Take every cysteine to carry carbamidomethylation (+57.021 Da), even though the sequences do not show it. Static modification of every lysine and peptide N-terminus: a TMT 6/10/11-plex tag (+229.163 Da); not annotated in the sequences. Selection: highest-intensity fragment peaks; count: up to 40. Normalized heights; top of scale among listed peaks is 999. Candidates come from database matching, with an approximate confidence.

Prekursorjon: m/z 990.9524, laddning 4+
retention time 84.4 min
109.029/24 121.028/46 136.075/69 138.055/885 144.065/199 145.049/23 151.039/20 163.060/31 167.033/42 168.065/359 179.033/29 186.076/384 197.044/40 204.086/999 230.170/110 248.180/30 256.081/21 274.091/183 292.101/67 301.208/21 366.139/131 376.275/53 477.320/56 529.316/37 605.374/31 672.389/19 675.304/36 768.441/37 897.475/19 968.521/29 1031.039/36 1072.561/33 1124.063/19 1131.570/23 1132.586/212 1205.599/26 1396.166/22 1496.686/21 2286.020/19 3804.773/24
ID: ALDNSSLYAEYQTK plus an N-glycan near 1899 Da; its composition is open, taking the precursor as the M+1 isotope peak (0.90)
Precursor neutral mass: 3959.780 Da
Ions assigned:
376.275,y1
477.320,y2
605.374,y3
768.441,y4
897.475,y5
968.521,y6
1131.570,y7
301.208,b1
529.316,b3
138.055,HexNAc fragment
144.065,HexNAc fragment
168.065,HexNAc-2H2O
186.076,HexNAc-H2O
204.086,HexNAc
366.139,HexHexNAc
1031.039,Y0++
1132.586,Y1++
1205.599,Y1+Fuc++
1396.166,Y4++
136.075,imm. Y
230.170,cleaved tag

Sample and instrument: Sample origin: Equus caballus. Experimental condition: material: saliva; mixed conditions: acute abdominal disease and healthy horses with pooled internal standard. Digestion protease: trypsin. Measurements were performed with Q Exactive Plus as the instrument.